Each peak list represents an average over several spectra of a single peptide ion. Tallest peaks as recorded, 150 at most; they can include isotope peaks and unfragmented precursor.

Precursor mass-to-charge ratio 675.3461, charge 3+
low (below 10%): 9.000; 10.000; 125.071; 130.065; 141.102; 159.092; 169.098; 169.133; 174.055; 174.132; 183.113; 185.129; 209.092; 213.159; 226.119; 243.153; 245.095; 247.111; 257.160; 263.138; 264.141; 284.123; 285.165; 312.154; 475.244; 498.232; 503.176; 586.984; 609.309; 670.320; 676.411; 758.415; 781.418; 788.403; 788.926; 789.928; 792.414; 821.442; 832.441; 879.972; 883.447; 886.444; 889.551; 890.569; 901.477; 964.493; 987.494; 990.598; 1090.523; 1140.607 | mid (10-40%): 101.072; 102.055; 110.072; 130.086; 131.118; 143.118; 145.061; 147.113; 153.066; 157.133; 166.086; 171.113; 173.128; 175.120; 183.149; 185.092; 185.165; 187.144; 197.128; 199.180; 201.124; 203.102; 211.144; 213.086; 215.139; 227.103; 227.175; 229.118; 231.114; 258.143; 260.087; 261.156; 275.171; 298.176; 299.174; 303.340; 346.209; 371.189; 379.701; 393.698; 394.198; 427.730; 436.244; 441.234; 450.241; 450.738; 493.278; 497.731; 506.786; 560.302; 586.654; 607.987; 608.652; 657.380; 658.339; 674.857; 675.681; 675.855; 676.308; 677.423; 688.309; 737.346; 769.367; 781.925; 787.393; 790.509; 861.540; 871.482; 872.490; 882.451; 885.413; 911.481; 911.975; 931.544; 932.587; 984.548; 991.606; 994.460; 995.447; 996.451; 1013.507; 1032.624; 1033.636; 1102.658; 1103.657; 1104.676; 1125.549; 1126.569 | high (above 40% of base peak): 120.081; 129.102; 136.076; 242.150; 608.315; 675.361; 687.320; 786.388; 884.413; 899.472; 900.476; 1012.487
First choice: QRW[+3.9949]PDVLLQFEDFAQK (confidence 0.99)
Modified residues: oxidation to kynurenine on W3
Elemental formula: C93H138N24O27
Intensity explained: 48%
Source protein: NAD-dependent malic enzyme (maeA, P26616)
Labelled peaks: 147.113 y(1), 275.171 y(2), 346.209 y(3), 493.278 y(4), 737.346 y(6), 884.413 y(7), 1125.549 y(9), 285.165 b(2), 475.244 b(3), 687.320 b(5), 786.388 b(6), 393.698 b(6)++, 899.472 b(7), 450.241 b(7)++, 506.786 b(8)++, 1140.607 b(9), 129.102 y(1)-H2O, 130.086 y(1)-NH3, 257.160 y(2)-H2O, 258.143 y(2)-NH3, 994.460 y(8)-H2O, 995.447 y(8)-NH3, 497.731 y(8)-H2O++, 229.118 b(3)-H2O++, 769.367 b(6)-NH3, 882.451 b(7)-NH3, 441.234 b(7)-H2O++, 101.072 a(1), 871.482 a(7), 185.092 PD-CO internal, 185.165 VL-CO internal, 199.180 LL-CO internal, 213.086 PD internal, 213.159 VL internal, 227.175 LL internal, 242.150 LQ internal, 312.154 PDV internal, 102.055 immonium E, 120.081 immonium F, 159.092 immonium W, 243.153 LQ internal 13C, 394.198 b(6)++ 13C, 450.738 b(7)++ 13C, 498.232 y(8)-H2O++ 13C, 787.393 b(6) 13C, 788.403 b(6) 13C2, 872.490 a(7) 13C, 883.447 b(7)-NH3 13C, 885.413 y(7) 13C, 900.476 b(7) 13C, 901.477 b(7) 13C2, 996.451 y(8)-NH3 13C, 1126.569 y(9) 13C

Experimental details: The biological source of the sample is Escherichia coli. Acquired with HCD fragmentation.